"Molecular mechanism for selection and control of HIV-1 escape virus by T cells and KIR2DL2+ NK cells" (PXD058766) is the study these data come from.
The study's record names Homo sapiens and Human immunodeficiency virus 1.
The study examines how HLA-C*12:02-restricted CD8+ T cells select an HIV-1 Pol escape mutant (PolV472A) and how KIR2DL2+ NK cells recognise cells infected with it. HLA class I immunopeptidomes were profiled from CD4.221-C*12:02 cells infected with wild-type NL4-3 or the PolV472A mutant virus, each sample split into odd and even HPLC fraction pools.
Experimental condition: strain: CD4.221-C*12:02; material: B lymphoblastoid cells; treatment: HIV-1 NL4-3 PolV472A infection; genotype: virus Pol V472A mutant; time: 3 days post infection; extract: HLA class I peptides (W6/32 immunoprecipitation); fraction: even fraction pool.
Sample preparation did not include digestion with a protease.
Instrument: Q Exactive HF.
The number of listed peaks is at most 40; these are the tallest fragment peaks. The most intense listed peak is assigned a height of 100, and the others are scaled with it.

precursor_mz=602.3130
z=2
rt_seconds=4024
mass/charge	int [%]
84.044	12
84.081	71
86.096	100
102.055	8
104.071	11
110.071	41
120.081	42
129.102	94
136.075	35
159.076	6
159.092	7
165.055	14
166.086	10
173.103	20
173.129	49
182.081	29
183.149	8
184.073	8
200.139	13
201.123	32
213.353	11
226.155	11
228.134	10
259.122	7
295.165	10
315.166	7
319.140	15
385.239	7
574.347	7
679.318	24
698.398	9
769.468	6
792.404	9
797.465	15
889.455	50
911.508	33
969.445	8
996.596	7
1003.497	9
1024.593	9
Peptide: SINPLGGFVHY
Est. probability: 99%
Mods: none; Chemical formula: C57H82N14O15; Precursor error: +2.5 ppm; Bond coverage: 6 of 10; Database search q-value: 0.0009
Ions assigned: {"86.096": "Imm-L/I", "110.071": "Imm-H", "120.081": "Imm-F", "136.075": "Imm-Y", "173.129": "a2", "182.081": "y1", "200.139": "internal IN-CO", "201.123": "b2", "228.134": "internal IN", "315.166": "b3", "319.140": "y2", "679.318": "y6", "792.404": "y7", "889.455": "y8", "1003.497": "y9"}